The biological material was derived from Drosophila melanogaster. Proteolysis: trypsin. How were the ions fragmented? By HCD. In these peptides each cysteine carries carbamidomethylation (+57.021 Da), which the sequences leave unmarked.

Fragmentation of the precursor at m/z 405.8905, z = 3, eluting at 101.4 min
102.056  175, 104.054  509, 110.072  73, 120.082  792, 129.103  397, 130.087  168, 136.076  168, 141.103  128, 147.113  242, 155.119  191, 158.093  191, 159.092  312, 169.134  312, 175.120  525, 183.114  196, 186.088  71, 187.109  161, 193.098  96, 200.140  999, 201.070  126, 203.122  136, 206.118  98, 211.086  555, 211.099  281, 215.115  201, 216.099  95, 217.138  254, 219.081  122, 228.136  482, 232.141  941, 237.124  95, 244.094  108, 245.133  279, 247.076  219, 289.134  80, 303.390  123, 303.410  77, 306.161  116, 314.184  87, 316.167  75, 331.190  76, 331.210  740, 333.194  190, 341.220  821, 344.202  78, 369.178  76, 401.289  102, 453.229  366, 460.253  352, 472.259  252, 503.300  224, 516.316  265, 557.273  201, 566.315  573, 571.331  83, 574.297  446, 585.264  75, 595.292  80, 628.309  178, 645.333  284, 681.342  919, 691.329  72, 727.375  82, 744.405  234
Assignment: NILMVANEVGR
Confidence: confident, 99%
Modified residues: none; Chemical formula: C51H90N16O16S; Theoretical neutral mass: 1214.6441 Da; Precursor mass error: +4.5 ppm; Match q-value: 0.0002; Source protein: ATP synthase subunit gamma, mitochondrial (ATPsyngamma, O01666); Residues: 147-157; Organism: Drosophila melanogaster; Measured neutral mass: 1214.650 Da
Peak assignments: 102.056 imm. E, 104.054 imm. M, 158.093 y1-NH3, 175.120 y1, 186.088 int AN, 200.140 a2, 215.115 y2-NH3, 216.099 int NE-CO, 217.138 int LM-CO, 228.136 b2, 232.141 y2, 244.094 int NE, 245.133 int LM, 314.184 y3-NH3, 331.210 y3, 341.220 b3, 344.202 int LMV, 460.253 y4, 472.259 b4, 557.273 y5-NH3, 571.331 b5, 574.297 y5, 628.309 y6-NH3, 645.333 y6, 727.375 y7-NH3, 744.405 y7